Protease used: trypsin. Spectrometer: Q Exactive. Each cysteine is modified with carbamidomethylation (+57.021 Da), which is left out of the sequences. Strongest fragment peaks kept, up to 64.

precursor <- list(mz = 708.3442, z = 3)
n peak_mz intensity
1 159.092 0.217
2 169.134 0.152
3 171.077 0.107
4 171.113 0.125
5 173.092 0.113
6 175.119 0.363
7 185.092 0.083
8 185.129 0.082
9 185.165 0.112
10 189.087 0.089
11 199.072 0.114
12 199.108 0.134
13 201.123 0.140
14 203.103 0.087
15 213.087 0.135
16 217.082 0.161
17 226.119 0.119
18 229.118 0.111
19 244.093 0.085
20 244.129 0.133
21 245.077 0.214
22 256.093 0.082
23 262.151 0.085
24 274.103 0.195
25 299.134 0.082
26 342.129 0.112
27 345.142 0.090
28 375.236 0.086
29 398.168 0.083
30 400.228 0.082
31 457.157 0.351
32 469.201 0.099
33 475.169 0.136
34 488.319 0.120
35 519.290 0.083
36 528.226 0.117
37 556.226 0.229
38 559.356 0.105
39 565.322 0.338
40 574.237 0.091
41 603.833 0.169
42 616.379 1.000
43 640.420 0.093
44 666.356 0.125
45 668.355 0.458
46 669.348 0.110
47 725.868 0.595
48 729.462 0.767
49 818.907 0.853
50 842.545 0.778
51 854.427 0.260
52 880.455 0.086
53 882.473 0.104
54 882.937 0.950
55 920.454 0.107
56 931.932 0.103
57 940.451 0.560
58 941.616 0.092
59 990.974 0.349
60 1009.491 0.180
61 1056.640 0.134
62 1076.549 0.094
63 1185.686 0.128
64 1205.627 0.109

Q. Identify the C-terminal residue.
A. That is arginine (R).

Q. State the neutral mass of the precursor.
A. The m/z less the proton mass (1.00728), all multiplied by 3, is 2122.011 Da.

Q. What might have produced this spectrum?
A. {"AATDGAWDEITQALDAYRR": "almost certain, 99%"}

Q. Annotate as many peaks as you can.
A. 159.09 -> Imm-W; 173.09 -> int. AT; 175.12 -> y1; 185.13 -> int. AL; 189.09 -> int. TD-CO; 199.07 -> int. TD-H2O; 201.12 -> int. LD-CO; 217.08 -> int. TD; 226.12 -> b3-H2O; 229.12 -> int. LD; 244.09 -> int. DGA; 244.13 -> b3; 245.08 -> int. DE; 256.09 -> int. TDG-H2O; 274.10 -> int. TDG; 345.14 -> int. ATDG; 398.17 -> b5-H2O; 469.20 -> b6-H2O; 565.32 -> y4; 603.83 -> y10 2+; 668.36 -> y11 2+; 725.87 -> y12 2+; 818.91 -> y13 2+; 854.43 -> y14 2+; 882.94 -> y15 2+; 931.93 -> y16-NH3 2+; 940.45 -> y16 2+; 990.97 -> y17 2+; 1076.55 -> y9-NH3